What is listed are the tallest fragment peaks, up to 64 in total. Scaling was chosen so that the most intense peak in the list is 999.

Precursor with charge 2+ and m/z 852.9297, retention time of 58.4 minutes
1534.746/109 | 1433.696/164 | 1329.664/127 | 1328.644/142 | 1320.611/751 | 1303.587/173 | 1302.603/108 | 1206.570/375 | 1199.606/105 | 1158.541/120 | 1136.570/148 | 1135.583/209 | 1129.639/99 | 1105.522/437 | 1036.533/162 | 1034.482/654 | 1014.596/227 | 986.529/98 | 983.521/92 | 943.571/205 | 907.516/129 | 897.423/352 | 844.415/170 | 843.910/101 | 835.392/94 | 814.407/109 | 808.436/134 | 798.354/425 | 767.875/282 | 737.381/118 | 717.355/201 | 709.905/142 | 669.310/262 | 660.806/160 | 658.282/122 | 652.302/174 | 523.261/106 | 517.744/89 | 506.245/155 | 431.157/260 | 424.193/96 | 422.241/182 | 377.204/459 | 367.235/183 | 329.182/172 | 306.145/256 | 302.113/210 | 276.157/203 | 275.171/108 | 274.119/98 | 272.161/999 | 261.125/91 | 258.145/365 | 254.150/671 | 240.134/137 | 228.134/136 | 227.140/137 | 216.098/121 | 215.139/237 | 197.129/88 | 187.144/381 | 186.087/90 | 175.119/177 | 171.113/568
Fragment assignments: no ion series assigned
Call: no reliable match
Measured neutral mass: 1703.845 Da

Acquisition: Proteins were cut into peptides with trypsin. Data acquired on Q Exactive.